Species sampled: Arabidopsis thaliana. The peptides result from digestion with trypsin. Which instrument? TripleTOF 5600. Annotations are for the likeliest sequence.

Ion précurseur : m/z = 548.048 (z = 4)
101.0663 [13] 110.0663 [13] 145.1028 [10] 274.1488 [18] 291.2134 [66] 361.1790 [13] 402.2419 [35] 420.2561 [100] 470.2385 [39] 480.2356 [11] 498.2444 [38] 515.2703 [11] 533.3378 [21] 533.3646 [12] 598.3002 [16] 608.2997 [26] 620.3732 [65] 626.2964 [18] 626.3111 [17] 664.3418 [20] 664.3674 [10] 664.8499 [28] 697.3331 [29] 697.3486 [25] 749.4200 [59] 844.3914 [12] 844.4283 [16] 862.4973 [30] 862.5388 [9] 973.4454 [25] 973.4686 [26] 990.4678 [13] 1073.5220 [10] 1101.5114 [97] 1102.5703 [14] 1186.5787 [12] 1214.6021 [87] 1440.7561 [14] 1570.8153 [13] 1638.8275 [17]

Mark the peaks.
291.2134 y1, 420.2561 y2, 533.3378 y3, 620.3732 y4, 749.4200 y5, 862.4973 y6, 274.1488 b1, 361.1790 b2, 498.2444 b3, 626.2964 b4, 697.3331 b5, 844.3914 b6, 973.4454 b7, 1101.5114 b8, 1214.6021 b9, 664.3418 b10++, 1440.7561 b11, 402.2419 y2-H2O, 480.2356 b3-H2O, 608.2997 b4-H2O, 1638.8275 b13-H2O, 598.3002 a4

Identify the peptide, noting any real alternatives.
[+144.1021]-ESHQAFEQILIESLEK[+144.1021]
Estimated confidence: very strong